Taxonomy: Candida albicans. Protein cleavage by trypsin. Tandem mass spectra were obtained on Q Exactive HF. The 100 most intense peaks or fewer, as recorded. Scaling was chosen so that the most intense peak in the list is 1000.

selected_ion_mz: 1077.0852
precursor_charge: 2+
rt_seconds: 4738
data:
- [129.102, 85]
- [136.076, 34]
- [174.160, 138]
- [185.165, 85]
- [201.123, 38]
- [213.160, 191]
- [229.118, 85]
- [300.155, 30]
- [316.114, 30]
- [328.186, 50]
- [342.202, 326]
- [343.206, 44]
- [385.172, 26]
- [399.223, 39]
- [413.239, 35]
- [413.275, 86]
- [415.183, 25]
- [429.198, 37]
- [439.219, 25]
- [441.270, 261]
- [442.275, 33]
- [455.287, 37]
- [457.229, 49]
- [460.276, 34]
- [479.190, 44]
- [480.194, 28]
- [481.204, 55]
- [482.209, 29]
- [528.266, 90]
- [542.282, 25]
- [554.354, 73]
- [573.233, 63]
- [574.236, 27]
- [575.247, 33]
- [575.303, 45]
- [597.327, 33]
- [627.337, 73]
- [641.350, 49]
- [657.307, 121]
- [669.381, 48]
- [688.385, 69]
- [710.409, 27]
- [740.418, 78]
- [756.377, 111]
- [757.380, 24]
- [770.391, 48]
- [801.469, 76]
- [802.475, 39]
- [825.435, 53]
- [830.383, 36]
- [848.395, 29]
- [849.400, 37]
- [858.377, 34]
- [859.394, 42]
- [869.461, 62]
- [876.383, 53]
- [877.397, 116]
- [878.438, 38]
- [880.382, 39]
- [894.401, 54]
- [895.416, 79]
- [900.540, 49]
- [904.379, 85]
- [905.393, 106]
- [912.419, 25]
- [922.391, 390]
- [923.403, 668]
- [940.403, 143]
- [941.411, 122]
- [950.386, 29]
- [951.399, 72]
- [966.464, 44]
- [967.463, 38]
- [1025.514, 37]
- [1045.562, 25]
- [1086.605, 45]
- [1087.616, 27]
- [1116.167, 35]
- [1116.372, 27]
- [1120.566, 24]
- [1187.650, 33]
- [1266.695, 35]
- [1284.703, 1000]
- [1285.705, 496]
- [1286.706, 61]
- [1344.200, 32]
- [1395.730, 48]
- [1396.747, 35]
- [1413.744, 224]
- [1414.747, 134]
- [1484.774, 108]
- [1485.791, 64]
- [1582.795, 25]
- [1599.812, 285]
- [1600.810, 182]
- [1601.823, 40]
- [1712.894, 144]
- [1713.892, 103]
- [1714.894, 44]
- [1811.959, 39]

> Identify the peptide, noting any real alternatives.
1. LVEVIDAEPTGEVLLDEALK	almost certain, 99%

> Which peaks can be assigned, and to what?
460.276 y4, 575.303 y5, 688.385 y6, 801.469 y7, 900.540 y8, 1086.605 y10, 1187.650 y11, 1284.703 y12, 1413.744 y13, 1484.774 y14, 1599.812 y15, 1712.894 y16, 1811.959 y17, 213.160 b2, 342.202 b3, 441.270 b4, 554.354 b5, 669.381 b6, 740.418 b7, 869.461 b8, 129.102 y1-H2O, 1266.695 y12-H2O, 1395.730 y13-H2O, 1582.795 y15-NH3, 185.165 a2, 413.275 a4, 201.123 internal VE-CO, 229.118 internal VE, 300.155 internal IDA, 316.114 internal DAE, 328.186 internal VEV, 385.172 internal EPTG, 399.223 internal VIDA, 429.198 internal IDAE, 455.287 internal EVLL, 457.229 internal EVID, 597.327 internal PTGEVL, 343.206 b3+i, 442.275 b4+i, 802.475 y7+i, 1087.616 y10+i, 1285.705 y12+i, 1286.706 y12+2i, 1414.747 y13+i, 1600.810 y15+i, 1601.823 y15+2i, 1713.892 y16+i, 1714.894 y16+2i

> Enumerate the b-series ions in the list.
b2, b3, b4, b5, b6, b7 and b8.

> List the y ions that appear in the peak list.
y4, y5, y6, y7, y8, y10, y11, y12, y13, y14, y15, y16 and y17.

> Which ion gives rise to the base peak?
m/z 1284.703 is assigned as y12, that is, the last 12 residues (PTGEVLLDEALK), charge 1+.

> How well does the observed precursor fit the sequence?
m/z (calc) = 1077.0830; error = +2.0 ppm.